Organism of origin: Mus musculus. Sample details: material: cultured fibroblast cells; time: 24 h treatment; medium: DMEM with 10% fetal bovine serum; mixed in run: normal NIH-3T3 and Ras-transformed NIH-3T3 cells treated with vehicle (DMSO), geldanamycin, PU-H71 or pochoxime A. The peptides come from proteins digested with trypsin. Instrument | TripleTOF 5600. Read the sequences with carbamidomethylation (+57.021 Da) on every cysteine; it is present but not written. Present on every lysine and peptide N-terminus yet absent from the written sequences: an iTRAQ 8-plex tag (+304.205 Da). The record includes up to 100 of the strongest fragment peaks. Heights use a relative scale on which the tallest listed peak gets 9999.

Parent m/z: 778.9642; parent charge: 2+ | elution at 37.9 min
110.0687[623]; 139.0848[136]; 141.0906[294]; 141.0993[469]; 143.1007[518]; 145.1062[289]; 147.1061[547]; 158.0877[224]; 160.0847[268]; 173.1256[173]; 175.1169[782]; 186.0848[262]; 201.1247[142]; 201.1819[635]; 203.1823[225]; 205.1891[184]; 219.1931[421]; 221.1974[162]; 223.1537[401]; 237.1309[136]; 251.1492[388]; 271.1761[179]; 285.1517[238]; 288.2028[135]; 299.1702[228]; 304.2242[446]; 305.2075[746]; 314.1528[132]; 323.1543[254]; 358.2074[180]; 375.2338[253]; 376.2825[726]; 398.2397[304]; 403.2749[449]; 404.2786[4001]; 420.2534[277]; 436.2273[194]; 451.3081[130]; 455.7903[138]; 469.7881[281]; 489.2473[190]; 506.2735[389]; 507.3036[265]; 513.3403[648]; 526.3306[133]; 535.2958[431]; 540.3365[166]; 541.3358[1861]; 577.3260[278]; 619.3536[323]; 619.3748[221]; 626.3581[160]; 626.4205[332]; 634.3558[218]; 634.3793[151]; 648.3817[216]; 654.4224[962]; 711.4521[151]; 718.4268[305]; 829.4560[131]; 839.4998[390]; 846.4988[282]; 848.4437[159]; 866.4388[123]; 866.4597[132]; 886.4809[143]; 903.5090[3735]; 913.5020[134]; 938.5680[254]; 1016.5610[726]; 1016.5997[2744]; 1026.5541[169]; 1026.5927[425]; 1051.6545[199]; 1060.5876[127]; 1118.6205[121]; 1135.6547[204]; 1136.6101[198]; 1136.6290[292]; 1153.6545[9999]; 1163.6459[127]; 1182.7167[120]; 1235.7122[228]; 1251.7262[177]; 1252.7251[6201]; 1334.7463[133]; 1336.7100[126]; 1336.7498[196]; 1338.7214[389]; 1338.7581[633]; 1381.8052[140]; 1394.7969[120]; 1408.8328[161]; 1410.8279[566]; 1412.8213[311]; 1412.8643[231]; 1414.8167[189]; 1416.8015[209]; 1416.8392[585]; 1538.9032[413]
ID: VHIGQVIMSIR
Match confidence: 0.99
PTMs: only the fixed ones | Formula: C62[13C]7H121N20[15N]O17S | Calculated monoisotopic mass: 1555.9175 Da | Error: -2.4 ppm | Share of listed intensity explained: 60% | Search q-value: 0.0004 | Stretches of unproven order: none
Assigned peaks: 110.07: H immonium, 175.12: y1, 186.08: int GQ, 201.12: int SI, 223.15: int HI-28, 251.15: int HI, 271.18: y2-17, 288.20: y2, 299.17: int IGQ, 358.21: y3-17, 375.23: y3, 376.28: a1, 398.24: int IGQV, 404.28: b1, 420.25: b5^2+, 436.23: int HIGQ, 469.79: b6^2+, 489.25: y4-17, 506.27: y4, 513.34: a2, 526.33: b7^2+, 541.34: b2, 577.33: y10^2+, 619.35: y5, 626.36: b9-18^2+, 626.42: a3, 654.42: b3, 711.45: b4, 718.43: y6, 829.46: y7-17, 839.50: b5, 886.48: y8-17, 903.51: y8, 938.57: b6, 1016.60: y9, 1051.65: b7, 1135.65: y10-18, 1136.63: y10-17, 1153.65: y10, 1251.73: b9-18